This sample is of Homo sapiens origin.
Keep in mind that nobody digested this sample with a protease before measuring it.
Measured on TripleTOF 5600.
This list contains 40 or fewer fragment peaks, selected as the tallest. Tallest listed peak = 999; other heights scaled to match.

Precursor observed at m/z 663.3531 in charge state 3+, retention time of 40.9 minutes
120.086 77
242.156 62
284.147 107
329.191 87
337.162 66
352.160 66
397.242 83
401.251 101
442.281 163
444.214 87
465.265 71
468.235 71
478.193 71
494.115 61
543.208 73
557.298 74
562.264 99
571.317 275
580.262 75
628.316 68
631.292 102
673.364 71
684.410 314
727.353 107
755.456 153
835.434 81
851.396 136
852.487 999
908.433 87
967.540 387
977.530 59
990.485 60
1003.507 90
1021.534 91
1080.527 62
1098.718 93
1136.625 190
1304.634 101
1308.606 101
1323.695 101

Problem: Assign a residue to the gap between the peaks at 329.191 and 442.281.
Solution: That is a gap of 113.090, so it matches leucine or isoleucine (L/I) (residue mass 113.084).

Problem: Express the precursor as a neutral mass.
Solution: 1987.037 Da, i.e. (m/z − 1.00728) × 3.

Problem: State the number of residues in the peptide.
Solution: Length: 18 residues.

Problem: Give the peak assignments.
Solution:
329.191 y(3) +GPR
442.281 y(4) +L
571.317 y(5) +E
684.410 y(6) +L
755.456 y(7) +A
852.487 y(8) +P
967.540 y(9) +D
444.214 b(4)
557.298 b(5) +L
908.433 b(8) +STY
1021.534 b(9) +L
1304.634 b(12) +DPA
835.434 y(8)-17
727.353 b(7)-18
1003.507 b(9)-18
242.156 int(LQ)

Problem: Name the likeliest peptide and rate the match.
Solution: {"SDLQLSTYLDPALELGPR": "99%"}

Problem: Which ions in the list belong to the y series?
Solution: y3, y4, y5, y6, y7, y8 and y9.

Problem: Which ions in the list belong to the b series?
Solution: b4, b5, b8, b9 and b12.

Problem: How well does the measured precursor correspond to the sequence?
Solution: The computed m/z is 663.3494; the error is therefore +5.7 ppm.

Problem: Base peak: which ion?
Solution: m/z 852.487 represents y(8), namely the last 8 residues (PALELGPR), charge 1+.